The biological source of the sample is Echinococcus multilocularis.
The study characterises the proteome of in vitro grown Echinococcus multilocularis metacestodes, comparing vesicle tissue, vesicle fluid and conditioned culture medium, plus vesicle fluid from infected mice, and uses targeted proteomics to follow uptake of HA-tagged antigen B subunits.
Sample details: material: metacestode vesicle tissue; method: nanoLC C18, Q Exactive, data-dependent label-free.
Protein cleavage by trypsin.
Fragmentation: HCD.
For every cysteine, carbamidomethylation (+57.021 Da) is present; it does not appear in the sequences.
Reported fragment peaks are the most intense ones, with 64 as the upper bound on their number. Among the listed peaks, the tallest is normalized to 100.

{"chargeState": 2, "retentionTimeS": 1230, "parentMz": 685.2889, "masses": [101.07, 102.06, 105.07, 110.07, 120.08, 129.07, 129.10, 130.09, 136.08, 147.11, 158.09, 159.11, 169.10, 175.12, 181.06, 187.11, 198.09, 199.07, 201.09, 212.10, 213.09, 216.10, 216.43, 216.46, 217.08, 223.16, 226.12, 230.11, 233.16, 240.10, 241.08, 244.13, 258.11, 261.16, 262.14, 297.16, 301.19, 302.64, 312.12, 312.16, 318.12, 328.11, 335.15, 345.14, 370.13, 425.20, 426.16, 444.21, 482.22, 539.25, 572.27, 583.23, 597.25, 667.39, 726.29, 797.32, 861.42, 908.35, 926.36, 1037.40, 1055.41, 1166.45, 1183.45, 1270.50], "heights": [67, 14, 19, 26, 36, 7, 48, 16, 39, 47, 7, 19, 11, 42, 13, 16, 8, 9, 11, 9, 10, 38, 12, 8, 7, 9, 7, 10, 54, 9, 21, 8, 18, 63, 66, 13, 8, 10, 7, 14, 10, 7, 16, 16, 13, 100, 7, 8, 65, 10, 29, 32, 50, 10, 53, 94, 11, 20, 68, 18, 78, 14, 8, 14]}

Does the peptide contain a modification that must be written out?
No, nothing to report.

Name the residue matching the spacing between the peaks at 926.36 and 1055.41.
The gap amounts to 129.05; the matching residue is glutamate (E) at residue mass 129.04.

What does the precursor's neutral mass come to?
Take the m/z, subtract 1.00728, multiply what remains by 2, and you get 1368.563 Da.

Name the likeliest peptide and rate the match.
#1 VSQEEAEDFCR (high, 99%)

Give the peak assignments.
[(797.32, "y6"), (1055.41, "y8"), (926.36, "y7"), (101.07, "imm Q"), (482.22, "y3"), (726.29, "y5"), (597.25, "y4"), (175.12, "y1"), (216.10, "internal SQ"), (120.08, "imm F"), (583.23, "y9-H2O^2"), (908.35, "y7-H2O"), (159.11, "a2"), (258.11, "internal QE"), (1037.40, "y8-H2O"), (187.11, "b2"), (335.15, "y2"), (345.14, "internal SQE"), (102.06, "imm E"), (1270.50, "y10"), (1166.45, "y9-NH3"), (297.16, "b3-H2O"), (201.09, "internal EA"), (169.10, "b2-H2O"), (318.12, "y2-NH3"), (230.11, "internal QE-CO"), (240.10, "internal QE-H2O"), (444.21, "b4"), (198.09, "internal SQ-H2O"), (158.09, "y1-NH3")]

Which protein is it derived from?
Ral protein (ral, Q70J55), residues 133 to 143.

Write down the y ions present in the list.
y1, y2, y3, y4, y5, y6, y7, y8 and y10.

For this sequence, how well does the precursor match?
The calculated value is m/z 685.2881, and the resulting error is +1.2 ppm.